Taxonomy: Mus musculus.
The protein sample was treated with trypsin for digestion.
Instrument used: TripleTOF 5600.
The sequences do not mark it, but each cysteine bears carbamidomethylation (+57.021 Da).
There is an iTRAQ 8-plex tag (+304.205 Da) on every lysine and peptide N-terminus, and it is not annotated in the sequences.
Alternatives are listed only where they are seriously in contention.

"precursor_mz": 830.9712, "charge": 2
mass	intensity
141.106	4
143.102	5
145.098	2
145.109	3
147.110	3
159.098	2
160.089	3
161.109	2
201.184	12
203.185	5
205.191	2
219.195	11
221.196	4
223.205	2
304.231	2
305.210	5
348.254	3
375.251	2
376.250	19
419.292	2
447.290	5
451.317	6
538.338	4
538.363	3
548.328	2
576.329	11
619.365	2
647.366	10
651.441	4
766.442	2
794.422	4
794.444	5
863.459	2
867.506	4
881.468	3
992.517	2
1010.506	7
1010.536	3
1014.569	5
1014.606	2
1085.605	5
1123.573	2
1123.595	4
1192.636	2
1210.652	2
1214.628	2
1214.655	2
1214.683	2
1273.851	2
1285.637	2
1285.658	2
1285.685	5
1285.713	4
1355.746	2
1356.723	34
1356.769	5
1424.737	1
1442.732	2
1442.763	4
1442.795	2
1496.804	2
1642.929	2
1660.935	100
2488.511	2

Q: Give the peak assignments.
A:
ion	m/z
prec	1660.935
b_1	376.250
b_3	576.329
b_4	647.366
b_7	1010.506
y_1	451.317
b_2	447.290
y_6	1014.569
intact tag	305.210
b_5	794.444
y_9	1285.685
y_7	1085.605
b_8	1123.595
y_5	867.506
y_3	651.441
b_6	881.468
a_1	348.254
a_5	766.442
b_6-H2O	863.459
a_2	419.292
y_8	1214.655
a_3	548.328

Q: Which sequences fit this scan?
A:
1) AAEAFSELSK (prob. 0.99)

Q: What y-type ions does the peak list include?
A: y1, y3, y5, y6, y7, y8 and y9.